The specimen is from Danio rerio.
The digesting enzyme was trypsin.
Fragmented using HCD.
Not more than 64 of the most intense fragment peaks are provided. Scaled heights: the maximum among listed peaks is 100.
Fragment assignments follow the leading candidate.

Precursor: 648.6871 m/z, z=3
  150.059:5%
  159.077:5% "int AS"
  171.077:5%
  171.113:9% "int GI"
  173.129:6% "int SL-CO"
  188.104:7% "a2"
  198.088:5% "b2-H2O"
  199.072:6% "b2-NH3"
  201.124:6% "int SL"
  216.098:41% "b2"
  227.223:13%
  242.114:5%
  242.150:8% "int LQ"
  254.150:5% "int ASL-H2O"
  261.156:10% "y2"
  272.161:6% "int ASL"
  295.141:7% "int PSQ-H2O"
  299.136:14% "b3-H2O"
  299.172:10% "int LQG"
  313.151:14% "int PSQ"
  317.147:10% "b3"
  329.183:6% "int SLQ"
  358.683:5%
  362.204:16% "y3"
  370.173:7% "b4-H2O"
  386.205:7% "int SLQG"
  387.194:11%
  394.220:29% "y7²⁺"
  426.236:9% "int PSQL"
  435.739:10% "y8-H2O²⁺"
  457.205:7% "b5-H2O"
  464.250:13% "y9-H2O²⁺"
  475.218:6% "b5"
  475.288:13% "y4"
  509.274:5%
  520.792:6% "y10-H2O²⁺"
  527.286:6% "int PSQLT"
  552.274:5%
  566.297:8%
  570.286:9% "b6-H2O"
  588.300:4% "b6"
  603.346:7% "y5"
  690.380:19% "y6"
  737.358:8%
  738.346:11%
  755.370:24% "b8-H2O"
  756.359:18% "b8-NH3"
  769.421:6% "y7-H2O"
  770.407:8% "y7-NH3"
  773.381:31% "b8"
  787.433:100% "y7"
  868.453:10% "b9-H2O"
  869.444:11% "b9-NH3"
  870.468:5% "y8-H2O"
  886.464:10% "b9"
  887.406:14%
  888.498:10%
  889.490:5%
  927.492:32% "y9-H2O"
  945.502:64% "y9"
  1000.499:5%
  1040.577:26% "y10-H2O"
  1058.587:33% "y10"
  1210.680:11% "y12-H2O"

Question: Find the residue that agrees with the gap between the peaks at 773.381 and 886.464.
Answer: With a residue mass of 113.084, leucine or isoleucine (L/I) matches the gap of 113.083.

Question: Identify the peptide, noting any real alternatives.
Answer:
1. TNTASLQGILGTPSQLTNK | firm

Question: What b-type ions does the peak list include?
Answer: b2, b3, b5, b6, b8 and b9.

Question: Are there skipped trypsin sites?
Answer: No missed cleavages.

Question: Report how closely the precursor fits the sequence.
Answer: Theoretical m/z = 648.6847, thus error = +3.6 ppm.